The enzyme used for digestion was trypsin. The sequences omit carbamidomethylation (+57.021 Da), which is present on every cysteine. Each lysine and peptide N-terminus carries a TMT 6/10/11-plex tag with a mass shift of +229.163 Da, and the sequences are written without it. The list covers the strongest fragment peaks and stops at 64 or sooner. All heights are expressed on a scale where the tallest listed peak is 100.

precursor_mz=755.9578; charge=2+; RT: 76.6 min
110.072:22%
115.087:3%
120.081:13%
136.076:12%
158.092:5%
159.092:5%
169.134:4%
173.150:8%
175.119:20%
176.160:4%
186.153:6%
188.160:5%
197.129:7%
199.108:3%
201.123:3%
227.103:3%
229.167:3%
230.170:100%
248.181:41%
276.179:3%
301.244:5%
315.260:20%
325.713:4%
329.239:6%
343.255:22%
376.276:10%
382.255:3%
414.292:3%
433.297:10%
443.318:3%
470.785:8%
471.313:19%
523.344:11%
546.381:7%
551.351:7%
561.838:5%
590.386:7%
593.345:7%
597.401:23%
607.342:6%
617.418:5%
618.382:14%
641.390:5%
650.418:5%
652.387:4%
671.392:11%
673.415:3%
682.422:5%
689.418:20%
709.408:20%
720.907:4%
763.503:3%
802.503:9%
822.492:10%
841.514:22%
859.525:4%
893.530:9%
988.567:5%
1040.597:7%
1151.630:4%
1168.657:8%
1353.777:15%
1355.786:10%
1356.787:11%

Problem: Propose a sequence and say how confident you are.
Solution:
* IQFAIGEKF: confident

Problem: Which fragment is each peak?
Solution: 120.08 imm(F), 230.17 intact tag, 315.26 a1, 343.26 b1, 443.32 a2, 471.31 b2, 523.34 y2, 590.39 a3, 618.38 b3, 652.39 y3, 673.42 b8++, 689.42 b4, 709.41 y4, 802.50 b5, 822.49 y5, 841.51 b6-H2O, 859.53 b6, 893.53 y6, 988.57 b7, 1040.60 y7, 1151.63 y8-NH3, 1168.66 y8

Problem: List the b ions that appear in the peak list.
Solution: b1, b2, b3, b4, b5, b6, b7 and b8.

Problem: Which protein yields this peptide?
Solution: Outer envelope membrane protein (Synpcc7942_0928, Q31PR1), residues 713 to 721; it is shared, with other genes numbering 1.